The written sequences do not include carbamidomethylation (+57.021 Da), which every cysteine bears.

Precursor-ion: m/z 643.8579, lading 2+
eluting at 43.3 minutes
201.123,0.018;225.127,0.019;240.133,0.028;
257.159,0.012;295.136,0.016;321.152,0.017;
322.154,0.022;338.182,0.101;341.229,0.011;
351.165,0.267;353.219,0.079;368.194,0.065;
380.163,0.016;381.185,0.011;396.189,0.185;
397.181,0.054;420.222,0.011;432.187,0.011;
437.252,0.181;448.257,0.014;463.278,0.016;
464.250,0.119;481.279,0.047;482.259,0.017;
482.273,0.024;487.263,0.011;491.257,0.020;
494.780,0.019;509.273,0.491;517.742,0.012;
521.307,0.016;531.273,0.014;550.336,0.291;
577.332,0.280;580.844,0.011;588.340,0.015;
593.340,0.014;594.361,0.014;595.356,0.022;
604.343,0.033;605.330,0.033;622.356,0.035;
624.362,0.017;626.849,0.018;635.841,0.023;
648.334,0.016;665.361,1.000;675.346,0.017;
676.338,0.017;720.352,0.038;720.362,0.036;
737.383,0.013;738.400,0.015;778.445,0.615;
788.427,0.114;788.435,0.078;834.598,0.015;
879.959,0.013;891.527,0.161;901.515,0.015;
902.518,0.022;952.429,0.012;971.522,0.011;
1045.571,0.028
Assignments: {"338.182": "y2 +YR", "437.252": "y3 +V", "550.336": "y4 +I", "665.361": "y5 +D", "778.445": "y6 +I", "891.527": "y7 +L", "588.340": "y10 2+ +IGN", "225.127": "b2 +(-18.01)-EI", "396.189": "b4 +GN", "509.273": "b5 +L", "622.356": "b6 +I", "737.383": "b7 +D", "321.152": "y2-NH3", "420.222": "y3-NH3", "648.334": "y5-NH3", "494.780": "y8-NH3 2+", "1045.571": "y9-NH3", "491.257": "b5-H2O", "604.343": "b6-H2O", "605.330": "b6-NH3", "720.352": "b7-NH3", "368.194": "a4", "481.279": "a5", "594.361": "a6"}
Best candidate: (-18.01)-EIGNLIDIVYR
Chance of being right: 0.90
Not ruled out: nothing close
Calculated monoisotopic mass: 1285.7030 Da | Mass error: -1.4 ppm | Share of listed intensity explained: 69% | Backbone bonds with an ion: 8 of 10 | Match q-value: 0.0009 | Precursor neutral mass: 1285.701 Da | Stretches of unproven order: G3-N4, Y10-R11

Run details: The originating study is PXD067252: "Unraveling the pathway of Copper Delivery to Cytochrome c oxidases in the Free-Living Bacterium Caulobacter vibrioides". Organism: Caulobacter vibrioides NA1000. Sample details: strain: NA1000; material: whole cells. Proteolytic enzyme: trypsin. The instrument was timsTOF Pro.